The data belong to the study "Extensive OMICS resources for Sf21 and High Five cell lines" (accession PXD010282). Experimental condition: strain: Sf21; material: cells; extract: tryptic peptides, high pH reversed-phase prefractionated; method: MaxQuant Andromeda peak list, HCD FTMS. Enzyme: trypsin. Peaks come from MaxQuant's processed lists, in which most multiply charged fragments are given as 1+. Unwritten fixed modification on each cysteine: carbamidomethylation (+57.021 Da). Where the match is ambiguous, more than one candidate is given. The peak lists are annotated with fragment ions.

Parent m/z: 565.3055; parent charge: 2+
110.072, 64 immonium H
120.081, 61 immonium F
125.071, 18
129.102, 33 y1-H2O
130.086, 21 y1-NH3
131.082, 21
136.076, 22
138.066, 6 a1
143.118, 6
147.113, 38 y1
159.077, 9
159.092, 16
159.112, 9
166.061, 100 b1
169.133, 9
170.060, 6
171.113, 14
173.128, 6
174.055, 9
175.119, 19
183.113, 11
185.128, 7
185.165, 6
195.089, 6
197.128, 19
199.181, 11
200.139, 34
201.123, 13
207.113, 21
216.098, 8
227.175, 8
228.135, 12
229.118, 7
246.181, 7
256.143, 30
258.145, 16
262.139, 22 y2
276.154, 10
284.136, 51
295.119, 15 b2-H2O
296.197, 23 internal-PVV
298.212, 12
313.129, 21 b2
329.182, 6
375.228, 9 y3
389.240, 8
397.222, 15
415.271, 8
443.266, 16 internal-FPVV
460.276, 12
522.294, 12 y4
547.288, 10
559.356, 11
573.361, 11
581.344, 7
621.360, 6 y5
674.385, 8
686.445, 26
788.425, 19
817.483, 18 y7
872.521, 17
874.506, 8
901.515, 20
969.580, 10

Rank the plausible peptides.
1. [Formyl]-HFPVVFIDK (highly likely)

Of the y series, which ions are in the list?
y1, y2, y3, y4, y5 and y7.

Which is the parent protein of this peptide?
Nucleolar protein 6 (LOC118273966, A0A9R0EEG6, Spodoptera frugiperda), residues 393 to 401.